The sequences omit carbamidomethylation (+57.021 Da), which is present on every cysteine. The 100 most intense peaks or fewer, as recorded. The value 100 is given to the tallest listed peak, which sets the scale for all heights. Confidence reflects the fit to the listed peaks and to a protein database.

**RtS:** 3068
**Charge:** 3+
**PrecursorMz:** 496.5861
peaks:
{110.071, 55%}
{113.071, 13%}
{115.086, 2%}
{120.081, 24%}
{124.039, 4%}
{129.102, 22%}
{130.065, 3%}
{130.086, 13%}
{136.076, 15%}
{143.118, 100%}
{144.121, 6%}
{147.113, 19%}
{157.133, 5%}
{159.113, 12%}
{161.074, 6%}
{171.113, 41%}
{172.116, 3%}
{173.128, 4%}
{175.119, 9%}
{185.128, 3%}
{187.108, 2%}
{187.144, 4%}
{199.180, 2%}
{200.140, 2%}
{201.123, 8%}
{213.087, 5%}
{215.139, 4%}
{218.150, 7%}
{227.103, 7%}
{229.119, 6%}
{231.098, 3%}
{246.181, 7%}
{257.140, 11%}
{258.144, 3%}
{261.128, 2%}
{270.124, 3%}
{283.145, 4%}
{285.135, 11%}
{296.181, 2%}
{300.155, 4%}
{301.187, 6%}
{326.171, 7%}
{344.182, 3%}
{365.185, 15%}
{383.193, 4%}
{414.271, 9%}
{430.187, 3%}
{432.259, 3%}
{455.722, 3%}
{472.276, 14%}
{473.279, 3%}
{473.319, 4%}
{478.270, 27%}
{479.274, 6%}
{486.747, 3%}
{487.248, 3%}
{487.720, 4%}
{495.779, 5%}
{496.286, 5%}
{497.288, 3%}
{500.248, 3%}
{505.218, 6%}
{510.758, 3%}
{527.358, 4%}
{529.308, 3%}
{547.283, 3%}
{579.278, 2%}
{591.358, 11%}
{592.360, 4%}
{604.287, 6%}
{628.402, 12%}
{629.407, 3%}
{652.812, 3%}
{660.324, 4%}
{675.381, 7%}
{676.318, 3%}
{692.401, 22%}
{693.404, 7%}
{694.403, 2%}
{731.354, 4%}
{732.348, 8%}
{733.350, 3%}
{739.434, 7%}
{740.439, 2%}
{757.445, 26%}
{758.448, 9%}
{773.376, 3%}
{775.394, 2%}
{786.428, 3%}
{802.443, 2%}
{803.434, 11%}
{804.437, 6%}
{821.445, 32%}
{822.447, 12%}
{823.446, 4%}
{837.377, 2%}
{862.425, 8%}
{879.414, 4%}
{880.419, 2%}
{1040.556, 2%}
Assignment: HFYGVQFHPEVK
Confidence: almost certain, 99%
PTMs: none | Elemental formula: C72H98N18O17 | Theoretical neutral mass: 1486.7357 Da | Share of listed intensity explained: 28% | Cleavages seen: 9 of 11 | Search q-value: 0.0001 | Precursor neutral mass: 1486.736 Da
Fragment annotation: 147.11 = y1, 246.18 = y2, 472.28 = y4, 1040.56 = y9, 285.14 = b2, 505.22 = b4, 604.29 = b5, 732.35 = b6, 879.41 = b7, 129.10 = y1-H2O, 130.09 = y1-NH3, 430.19 = b3-H2O, 257.14 = a2, 326.17 = int(PEV), 110.07 = imm H, 120.08 = imm F, 136.08 = imm Y, 258.14 = a2 isotope, 473.28 = y4 isotope, 733.35 = b6 isotope, 880.42 = b7 isotope
Likely interfering peptide: AVETILM[+15.9949]AK, 2+, precursor 496.28. Ions: 171.11 = b2, 218.15 = y2, 300.16 = b3, 365.19 = y3, 478.27 = y4, 591.36 = y5, 692.40 = y6, 821.45 = y7

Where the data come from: Digested with trypsin. Spectra were recorded on Orbitrap Exploris 480 using HCD fragmentation.